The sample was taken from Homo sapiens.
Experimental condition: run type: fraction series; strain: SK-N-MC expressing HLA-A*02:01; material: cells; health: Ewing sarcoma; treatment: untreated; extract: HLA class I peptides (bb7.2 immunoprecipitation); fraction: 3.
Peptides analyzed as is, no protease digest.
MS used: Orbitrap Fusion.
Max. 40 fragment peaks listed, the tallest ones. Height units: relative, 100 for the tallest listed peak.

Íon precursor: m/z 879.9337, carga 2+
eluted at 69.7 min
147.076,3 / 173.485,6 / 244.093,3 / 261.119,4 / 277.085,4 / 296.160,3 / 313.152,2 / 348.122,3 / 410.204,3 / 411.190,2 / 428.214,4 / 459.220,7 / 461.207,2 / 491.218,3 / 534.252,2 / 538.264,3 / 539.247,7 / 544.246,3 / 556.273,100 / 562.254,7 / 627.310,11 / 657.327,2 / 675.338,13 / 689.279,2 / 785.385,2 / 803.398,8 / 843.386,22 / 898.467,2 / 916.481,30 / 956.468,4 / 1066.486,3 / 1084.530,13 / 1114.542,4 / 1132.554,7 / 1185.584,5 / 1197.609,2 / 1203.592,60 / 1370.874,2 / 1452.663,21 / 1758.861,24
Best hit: TLM[Oxidation]EAIQISEAPPTNQ (almost certain, 99%)
Chemical formula: C74H123N19O28S
Monoisotopic mass: 1757.8506 Da
Precursor error: +1.3 ppm
Protein match: Melanoma-associated antigen D1 (MAGED1, Q9Y5V3)
Location: 29-44
Species: Homo sapiens
Precursor neutral mass: 1757.853 Da
Order taken from the database: T1-E4, S9-E10, P13-T14
Peak annotations: y1 = 147.076 | y2-17 = 244.093 | y2 = 261.119 | M[Oxidation]E internal = 277.085 | PPT internal = 296.160 | PTN internal = 313.152 | M[Oxidation]EA internal = 348.122 | PPTN internal = 410.204 | y4 = 459.220 | LM[Oxidation]EA internal = 461.207 | b4 = 491.218 | y5-18 = 538.264 | y5-17 = 539.247 | b5-18 = 544.246 | y5 = 556.273 | b5 = 562.254 | y6 = 627.310 | b6-18 = 657.327 | b6 = 675.338 | b7-18 = 785.385 | b7 = 803.398 | y8 = 843.386 | b8-18 = 898.467 | b8 = 916.481 | y9 = 956.468 | y10 = 1084.530 | b10-18 = 1114.542 | b10 = 1132.554 | b11-18 = 1185.584 | y11 = 1197.609 | b11 = 1203.592 | parent = 1758.861